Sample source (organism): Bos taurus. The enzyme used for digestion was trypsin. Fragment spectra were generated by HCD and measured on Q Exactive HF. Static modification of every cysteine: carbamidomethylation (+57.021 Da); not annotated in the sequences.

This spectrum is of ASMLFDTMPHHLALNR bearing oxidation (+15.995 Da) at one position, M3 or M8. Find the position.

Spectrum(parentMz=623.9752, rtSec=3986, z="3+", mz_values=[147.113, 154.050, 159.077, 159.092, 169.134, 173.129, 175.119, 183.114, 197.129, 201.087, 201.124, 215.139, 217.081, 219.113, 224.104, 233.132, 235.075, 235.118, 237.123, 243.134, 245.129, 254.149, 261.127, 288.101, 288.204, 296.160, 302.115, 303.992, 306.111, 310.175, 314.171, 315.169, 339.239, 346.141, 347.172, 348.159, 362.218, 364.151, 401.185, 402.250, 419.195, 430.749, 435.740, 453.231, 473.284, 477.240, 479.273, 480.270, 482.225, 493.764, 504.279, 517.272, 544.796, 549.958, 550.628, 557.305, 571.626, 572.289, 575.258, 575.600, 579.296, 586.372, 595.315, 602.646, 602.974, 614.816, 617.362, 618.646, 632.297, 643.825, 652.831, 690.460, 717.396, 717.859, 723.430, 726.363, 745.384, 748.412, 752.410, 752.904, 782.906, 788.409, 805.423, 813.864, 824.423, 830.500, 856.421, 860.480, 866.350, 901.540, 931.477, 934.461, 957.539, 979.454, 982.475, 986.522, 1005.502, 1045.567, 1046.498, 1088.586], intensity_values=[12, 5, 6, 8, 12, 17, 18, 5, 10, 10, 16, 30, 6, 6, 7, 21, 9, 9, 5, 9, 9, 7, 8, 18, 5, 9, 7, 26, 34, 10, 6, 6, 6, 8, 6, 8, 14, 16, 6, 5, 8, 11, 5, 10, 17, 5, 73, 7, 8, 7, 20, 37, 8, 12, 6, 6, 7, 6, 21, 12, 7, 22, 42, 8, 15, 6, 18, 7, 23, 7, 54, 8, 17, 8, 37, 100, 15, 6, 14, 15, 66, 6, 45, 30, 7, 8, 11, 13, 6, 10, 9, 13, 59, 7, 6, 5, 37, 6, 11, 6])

The modification is placed on M3, which gives ASM[+15.9949]LFDTMPHHLALNR. When tested against y11 2+ at 652.831, y12 2+ at 726.363 and y13 2+ at 782.906, the placement at M3 holds and the placement at M8 does not.

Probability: 99%
Peak annotations: y12 2+ at 726.363 | y8 2+ at 479.273 | y13 2+ at 782.906 | y8 at 957.539 | y11 2+ at 652.831 | y10 2+ at 595.315 | y6 at 723.430 | b3 at 306.111 | y5 at 586.372 | internal-M[+15.9949]L-CO at 233.132 | y1 at 175.119 | b3-H2O at 288.101 | y4 at 473.284 | internal-FDT at 364.151 | y6 2+ at 362.218 | y7 at 860.480 | y14 2+ at 856.421 | y7 2+ at 430.749 | internal-SM[+15.9949] at 235.075 | internal-PH at 235.118 | internal-FDT-H2O at 346.141 | b4 at 419.195 | y12-NH3 2+ at 717.859 | internal-SM[+15.9949]L at 348.159 | y9 2+ at 544.796 | internal-M[+15.9949]L at 261.127 | precursor-CH4SO 3+ at 602.646 | y14-CH4SO 2+ at 824.423 | y11-H2O 2+ at 643.825 | b4-H2O at 401.185 | y9 at 1088.586 | internal-DT at 217.081 | b2 at 159.077 | y3 at 402.250